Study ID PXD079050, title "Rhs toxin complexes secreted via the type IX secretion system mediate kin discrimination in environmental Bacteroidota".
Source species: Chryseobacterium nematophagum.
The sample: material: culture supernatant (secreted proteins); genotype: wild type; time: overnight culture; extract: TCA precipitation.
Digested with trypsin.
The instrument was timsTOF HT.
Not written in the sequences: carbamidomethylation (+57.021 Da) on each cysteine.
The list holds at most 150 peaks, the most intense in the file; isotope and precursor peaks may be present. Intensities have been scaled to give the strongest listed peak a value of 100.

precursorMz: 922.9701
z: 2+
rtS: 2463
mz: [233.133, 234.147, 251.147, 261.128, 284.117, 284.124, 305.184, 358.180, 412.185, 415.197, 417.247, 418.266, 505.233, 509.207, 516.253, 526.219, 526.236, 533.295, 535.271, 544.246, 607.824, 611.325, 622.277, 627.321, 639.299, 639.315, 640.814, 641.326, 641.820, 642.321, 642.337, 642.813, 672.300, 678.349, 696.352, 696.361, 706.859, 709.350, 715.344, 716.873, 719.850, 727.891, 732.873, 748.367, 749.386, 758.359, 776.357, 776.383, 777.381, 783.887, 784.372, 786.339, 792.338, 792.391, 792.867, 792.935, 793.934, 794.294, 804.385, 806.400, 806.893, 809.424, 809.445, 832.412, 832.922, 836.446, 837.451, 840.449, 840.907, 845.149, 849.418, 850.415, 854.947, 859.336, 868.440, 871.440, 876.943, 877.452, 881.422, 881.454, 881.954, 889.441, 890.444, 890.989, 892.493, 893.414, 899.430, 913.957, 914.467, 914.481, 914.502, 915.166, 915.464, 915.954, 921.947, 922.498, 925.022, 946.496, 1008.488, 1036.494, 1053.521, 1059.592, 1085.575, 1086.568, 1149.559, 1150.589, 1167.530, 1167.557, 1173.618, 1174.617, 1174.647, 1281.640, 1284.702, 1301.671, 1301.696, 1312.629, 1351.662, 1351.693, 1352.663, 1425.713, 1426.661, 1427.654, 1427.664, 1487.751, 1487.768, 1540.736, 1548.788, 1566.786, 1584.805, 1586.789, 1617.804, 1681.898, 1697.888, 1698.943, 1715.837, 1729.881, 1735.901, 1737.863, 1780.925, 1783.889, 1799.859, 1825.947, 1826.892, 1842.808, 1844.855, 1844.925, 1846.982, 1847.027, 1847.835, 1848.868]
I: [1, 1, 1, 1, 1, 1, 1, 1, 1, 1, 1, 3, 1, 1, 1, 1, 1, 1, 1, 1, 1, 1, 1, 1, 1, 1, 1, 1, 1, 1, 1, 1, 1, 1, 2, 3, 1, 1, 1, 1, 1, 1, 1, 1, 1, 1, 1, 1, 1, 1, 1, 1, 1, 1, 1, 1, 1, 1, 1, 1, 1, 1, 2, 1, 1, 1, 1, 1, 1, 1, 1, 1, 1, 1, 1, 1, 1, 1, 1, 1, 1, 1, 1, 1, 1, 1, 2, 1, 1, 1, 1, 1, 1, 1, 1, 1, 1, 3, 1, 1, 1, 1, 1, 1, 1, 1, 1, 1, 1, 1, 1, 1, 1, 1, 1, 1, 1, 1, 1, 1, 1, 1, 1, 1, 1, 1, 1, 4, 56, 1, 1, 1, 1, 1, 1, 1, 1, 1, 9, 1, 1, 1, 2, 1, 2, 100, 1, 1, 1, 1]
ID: M(ox)LPGEQNLHIYDLASK, 0.99
Modified residues: oxidation on M1; Chemical formula: C81H129N21O26S; Share of listed intensity explained: 77%; Backbone bonds with an ion: 14 of 15; Precursor neutral mass: 1843.926 Da
Annotated peaks: 234.15 [y2 +SK]; 305.18 [y3 +A]; 418.27 [y4 +L]; 533.30 [y5 +D]; 696.35 [y6 +Y]; 809.45 [y7 +I]; 946.50 [y8 +H]; 1059.59 [y9 +L]; 1173.62 [y10 +N]; 1301.70 [y11 +Q]; 1487.75 [y13 +GE]; 1584.81 [y14 +P]; 1697.89 [y15 +L]; 261.13 [b2 +M(ox)L]; 358.18 [b3 +P]; 415.20 [b4 +G]; 544.25 [b5 +E]; 672.30 [b6 +Q]; 786.34 [b7 +N]; 899.43 [b8 +L]; 1036.49 [b9 +H]; 1149.56 [b10 +I]; 1312.63 [b11 +Y]; 1427.66 [b12 +D]; 1540.74 [b13 +L]; 806.40 [b14 2+ +A]; 678.35 [y6-H2O]; 642.34 [y11-H2O 2+]; 706.86 [y12-H2O 2+]; 1566.79 [y14-H2O]; 783.89 [y14-H2O 2+]; 840.45 [y15-H2O 2+]; 526.24 [b5-H2O]; 881.42 [b8-H2O]; 1085.58 [b10-CH4SO]; 840.91 [b15-H2O 2+]; 233.13 [a2]; 871.44 [a8]; 1008.49 [a9]; 913.96 [precursor-H2O 2+]; 1844.93 [precursor]; 284.12 [int PGE]; 412.19 [int PGEQ]; 1174.62 [y10 iso1]